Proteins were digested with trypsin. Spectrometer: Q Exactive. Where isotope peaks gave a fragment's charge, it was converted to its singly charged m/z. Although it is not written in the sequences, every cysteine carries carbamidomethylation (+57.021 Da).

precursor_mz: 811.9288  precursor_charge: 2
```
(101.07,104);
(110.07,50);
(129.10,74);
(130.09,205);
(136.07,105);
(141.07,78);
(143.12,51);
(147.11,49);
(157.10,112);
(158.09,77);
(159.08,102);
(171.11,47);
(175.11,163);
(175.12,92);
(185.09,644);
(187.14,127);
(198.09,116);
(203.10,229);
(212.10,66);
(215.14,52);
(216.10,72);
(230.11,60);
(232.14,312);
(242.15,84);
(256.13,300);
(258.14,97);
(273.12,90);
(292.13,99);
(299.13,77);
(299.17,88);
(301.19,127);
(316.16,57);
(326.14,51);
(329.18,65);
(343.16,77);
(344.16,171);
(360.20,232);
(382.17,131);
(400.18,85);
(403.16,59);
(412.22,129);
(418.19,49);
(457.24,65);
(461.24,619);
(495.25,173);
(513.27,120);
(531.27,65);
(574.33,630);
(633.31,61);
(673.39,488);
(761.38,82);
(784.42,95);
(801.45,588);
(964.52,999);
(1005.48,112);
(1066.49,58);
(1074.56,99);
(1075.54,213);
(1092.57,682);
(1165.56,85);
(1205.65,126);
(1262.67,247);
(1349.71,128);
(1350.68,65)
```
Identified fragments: Q immonium 101.07, Y immonium 136.07, AS-H2O internal 141.07, GL-CO internal 143.12, y1-NH3 158.09, AS internal 159.08, GL internal 171.11, a2 175.11, b2-H2O 185.09, LT-CO internal 187.14, ASG-H2O internal 198.09, b2 203.10, TQ-H2O internal 212.10, LT internal 215.14, ASG internal 216.10, TQ internal 230.11, y2 232.14, LQ internal 242.15, b3-H2O 256.13, SGL internal 258.14, QY internal 292.13, GLQ internal 299.17, ASGL internal 329.18, b4-H2O 343.16, y3 360.20, b5-H2O 400.18, b5 418.19, y4 461.24, b6-H2O 513.27, b6 531.27, y5 574.33, y6 673.39, y7-NH3 784.42, y7 801.45, y8 964.52, y9-H2O 1074.56, y9-NH3 1075.54, y9 1092.57, y10 1205.65, y11 1262.67, y12 1349.71
Assignment: TTASGLQYQVLTQGR - high
Modifications: none
Molecular formula: C69H115N21O24
Calculated monoisotopic mass: 1621.8424 Da
Mass error: +0.4 ppm
Intensity explained: 80%
Backbone bonds with an ion: 12 of 14
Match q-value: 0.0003
Order not shown by the fragments: G14-R15